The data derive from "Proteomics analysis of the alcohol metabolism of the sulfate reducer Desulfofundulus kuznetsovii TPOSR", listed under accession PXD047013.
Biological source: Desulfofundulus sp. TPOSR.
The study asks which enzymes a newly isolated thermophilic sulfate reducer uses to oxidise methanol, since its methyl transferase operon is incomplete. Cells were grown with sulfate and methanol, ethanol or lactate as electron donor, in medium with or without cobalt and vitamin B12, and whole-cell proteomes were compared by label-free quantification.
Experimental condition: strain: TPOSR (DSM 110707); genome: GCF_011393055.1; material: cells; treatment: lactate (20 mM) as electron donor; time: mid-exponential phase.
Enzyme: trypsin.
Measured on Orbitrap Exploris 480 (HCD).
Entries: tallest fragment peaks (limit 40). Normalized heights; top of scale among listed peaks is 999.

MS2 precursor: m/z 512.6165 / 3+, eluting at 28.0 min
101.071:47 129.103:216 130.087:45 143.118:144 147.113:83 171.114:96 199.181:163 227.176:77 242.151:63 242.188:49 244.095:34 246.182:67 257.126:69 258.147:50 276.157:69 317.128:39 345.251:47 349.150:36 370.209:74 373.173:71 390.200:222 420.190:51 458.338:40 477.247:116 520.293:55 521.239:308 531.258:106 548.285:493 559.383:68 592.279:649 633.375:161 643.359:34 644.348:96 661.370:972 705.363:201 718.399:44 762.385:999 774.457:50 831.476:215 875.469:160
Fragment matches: 147.113 y1+ | 276.157 y2+ | 390.200 y3+ | 521.239 y4+ | 592.279 y5+ | 705.363 y6+ | 762.385 y7+ | 875.469 y8+ | 477.247 b4+ | 548.285 b5+ | 661.370 b6+ | 774.457 b7+ | 831.476 b8+ | 129.103 y1-H2O+ | 130.087 y1-NH3+ | 258.147 y2-H2O+ | 373.173 y3-NH3+ | 531.258 b5-NH3+ | 643.359 b6-H2O+ | 644.348 b6-NH3+ | 520.293 a5+ | 633.375 a6+ | 143.118 internal IG-CO | 171.114 internal IG | 199.181 internal II-CO | 227.176 internal II | 242.151 internal GLA | 244.095 internal NE | 257.126 internal NAA | 317.128 internal AMN | 349.150 internal YNA | 370.209 internal NAAI | 420.190 internal YNAA
Shortlist:
1. KYNAAIIGLAMNEK (high)
Mods: none
Chemical formula: C68H114N18O20S
Precursor mass error: +6.5 ppm
Cleavages seen: 10 of 13
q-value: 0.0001
Residues the ladder does not order: K1-A4